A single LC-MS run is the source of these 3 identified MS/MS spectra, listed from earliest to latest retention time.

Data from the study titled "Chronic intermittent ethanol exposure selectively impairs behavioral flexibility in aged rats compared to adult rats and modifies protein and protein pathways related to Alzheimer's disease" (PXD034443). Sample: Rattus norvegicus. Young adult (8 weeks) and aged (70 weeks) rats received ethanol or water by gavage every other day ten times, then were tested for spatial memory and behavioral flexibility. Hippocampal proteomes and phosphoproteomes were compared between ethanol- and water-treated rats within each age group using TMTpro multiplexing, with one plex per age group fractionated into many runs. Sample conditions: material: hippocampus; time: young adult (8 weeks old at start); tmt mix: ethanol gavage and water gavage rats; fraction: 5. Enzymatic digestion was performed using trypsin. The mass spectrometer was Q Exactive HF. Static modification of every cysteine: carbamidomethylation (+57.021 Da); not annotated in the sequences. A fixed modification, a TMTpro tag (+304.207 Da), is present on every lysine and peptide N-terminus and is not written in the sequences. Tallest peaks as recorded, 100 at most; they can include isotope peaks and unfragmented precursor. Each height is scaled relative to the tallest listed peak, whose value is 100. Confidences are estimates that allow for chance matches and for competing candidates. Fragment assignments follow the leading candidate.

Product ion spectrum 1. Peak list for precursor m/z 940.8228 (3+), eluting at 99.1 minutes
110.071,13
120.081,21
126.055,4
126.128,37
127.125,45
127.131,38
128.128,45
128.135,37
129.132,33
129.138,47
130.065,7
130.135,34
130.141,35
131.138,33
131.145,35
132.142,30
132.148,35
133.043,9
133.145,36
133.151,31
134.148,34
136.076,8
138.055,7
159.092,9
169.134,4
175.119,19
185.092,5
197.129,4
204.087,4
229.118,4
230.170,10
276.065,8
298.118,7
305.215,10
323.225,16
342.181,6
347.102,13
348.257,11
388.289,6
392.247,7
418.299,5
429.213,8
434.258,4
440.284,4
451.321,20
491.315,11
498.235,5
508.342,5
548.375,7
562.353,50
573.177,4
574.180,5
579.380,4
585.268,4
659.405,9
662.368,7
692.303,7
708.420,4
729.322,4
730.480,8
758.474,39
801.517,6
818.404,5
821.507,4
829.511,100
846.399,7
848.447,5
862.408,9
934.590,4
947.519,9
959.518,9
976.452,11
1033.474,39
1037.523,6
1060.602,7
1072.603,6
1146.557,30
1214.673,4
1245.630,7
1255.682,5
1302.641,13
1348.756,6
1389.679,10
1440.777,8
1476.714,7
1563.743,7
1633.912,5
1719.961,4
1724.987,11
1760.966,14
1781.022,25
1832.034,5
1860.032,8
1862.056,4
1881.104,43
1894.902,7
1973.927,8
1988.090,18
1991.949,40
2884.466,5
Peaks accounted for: y1 175.12, y5 692.30, y7 862.41, y8 976.45, y9 1033.47, y10 1146.56, y11 1245.63, y12 1302.64, y13 1389.68, y14 1476.71, y15 1563.74, y18 1894.90, y19 1991.95, b1 392.25, b2 491.32, b3 562.35, b4 659.41, b5 758.47, b6 829.51, y19-H2O 1973.93, a5 730.48, a6 801.52, int(PV-CO) 169.13, int(PV) 197.13, int(LD) 229.12, int(PPF) 342.18, int(PPFS) 429.21, immonium F 120.08, immonium C(cam) 133.04, tag ion 305.22, reporter 126.13, reporter 127.13, reporter 127.13, reporter 128.13, reporter 128.14, reporter 129.13, reporter 129.14, reporter 130.14, reporter 130.14, reporter 131.14, reporter 131.15, reporter 132.14, reporter 132.15, reporter 133.15, reporter 133.15, reporter 134.15
Peptide call: SVAPVAPPFSSSSGVLGNGLCELDR (firm, 99%)

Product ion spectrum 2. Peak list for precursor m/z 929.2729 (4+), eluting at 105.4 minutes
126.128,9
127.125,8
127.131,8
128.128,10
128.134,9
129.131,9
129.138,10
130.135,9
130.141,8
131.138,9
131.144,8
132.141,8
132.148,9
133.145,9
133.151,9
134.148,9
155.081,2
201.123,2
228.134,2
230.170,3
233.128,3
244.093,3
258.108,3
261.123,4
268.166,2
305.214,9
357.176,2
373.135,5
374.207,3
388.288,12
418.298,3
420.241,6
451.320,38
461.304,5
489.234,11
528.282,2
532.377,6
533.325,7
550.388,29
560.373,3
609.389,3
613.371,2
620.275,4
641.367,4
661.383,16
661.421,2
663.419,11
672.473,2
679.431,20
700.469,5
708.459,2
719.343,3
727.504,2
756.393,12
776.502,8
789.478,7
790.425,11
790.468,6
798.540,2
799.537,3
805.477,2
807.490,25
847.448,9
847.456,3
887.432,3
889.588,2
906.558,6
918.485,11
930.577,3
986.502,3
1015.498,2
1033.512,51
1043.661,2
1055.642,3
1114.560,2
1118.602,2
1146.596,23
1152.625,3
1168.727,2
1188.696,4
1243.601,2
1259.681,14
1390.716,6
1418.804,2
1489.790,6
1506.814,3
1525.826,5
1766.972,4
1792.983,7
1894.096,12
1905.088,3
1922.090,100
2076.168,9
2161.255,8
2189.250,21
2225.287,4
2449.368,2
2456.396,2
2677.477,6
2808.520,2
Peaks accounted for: y1 451.32, y2 550.39, y3 679.43, y4 807.49, y5 906.56, y7 1152.63, y10 1525.83, y13 1792.98, y14 2225.29, b1 420.24, b2 533.33, b3 661.38, b4 790.43, b5 847.45, b6 918.49, b7 1033.51, b8 1146.60, b9 1259.68, b10 1390.72, b11 1489.79, b12 1922.09, b14 2076.17, b15 2189.25, b17 2449.37, b19 2677.48, b20 2808.52, y2-H2O 532.38, y3-H2O 661.42, y4-H2O 789.48, y4-NH3 790.47, b7-H2O 1015.50, a8 1118.60, a12 1894.10, a15 2161.26, int(PG) 155.08, int(VQ) 228.13, int(PY-CO) 233.13, int(GAD) 244.09, int(QE) 258.11, int(PY) 261.12, int(PGL) 268.17, int(VQE) 357.18, int(EGAD) 373.14, int(LPY) 374.21, int(PYLD) 489.23, int(PGLPY) 528.28, int(PYLDM) 620.28, int(PGLPYL) 641.37, int(MVK) 663.42, int(KPGL) 700.47, int(PYLDMV) 719.34, int(LMVK) 776.50, tag ion 305.21, reporter 126.13, reporter 127.13, reporter 127.13, reporter 128.13, reporter 128.13, reporter 129.13, reporter 129.14, reporter 130.14, reporter 130.14, reporter 131.14, reporter 131.14, reporter 132.14, reporter 132.15, reporter 133.15, reporter 133.15, reporter 134.15
Peptide call: DIQEGADILMVKPGLPYLDMVQEVK (firm, 99%)

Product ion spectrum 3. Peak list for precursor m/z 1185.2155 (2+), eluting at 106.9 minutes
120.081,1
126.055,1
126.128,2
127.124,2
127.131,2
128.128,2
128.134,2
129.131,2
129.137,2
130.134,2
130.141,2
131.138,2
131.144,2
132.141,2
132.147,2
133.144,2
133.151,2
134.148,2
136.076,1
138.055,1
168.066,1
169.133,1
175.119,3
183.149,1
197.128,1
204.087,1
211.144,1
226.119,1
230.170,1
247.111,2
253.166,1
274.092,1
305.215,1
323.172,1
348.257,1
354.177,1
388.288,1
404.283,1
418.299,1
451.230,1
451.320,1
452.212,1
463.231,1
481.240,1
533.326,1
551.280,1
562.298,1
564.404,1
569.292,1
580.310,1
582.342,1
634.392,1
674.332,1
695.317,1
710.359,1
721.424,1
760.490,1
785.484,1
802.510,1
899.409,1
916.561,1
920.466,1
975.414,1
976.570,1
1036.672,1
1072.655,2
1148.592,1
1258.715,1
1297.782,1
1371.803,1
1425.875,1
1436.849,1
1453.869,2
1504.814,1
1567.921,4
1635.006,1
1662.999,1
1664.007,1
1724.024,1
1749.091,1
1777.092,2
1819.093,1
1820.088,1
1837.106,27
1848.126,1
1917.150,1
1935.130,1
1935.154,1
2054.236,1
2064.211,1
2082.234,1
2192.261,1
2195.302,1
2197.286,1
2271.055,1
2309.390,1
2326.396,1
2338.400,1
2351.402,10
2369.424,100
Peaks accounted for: y1 175.12, y8 916.56, y10 1072.66, y12 1258.72, y13 1371.80, y15 1567.92, y16 1724.02, y17 1837.11, y18^2+ 976.57, b1 418.30, b2 533.33, b4 802.51, b9 1297.78, b11 1453.87, b13 1664.01, b14 1777.09, b15 1848.13, b16 1935.15, b17 2082.23, b18 2195.30, y17-H2O 1819.09, b4-NH3 785.48, b11-NH3 1436.85, b16-H2O 1917.15, b17-H2O 2064.21, a11 1425.88, a14 1749.09, a17 2054.24, parent 2369.42, immonium F 120.08, tag ion 305.22, reporter 126.13, reporter 127.12, reporter 127.13, reporter 128.13, reporter 128.13, reporter 129.13, reporter 129.14, reporter 130.13, reporter 130.14, reporter 131.14, reporter 131.14, reporter 132.14, reporter 132.15, reporter 133.14, reporter 133.15, reporter 134.15, y17-H2O M+1 1820.09
Peptide call: IDLRPVLGEGVPILASFLR (good, 90%)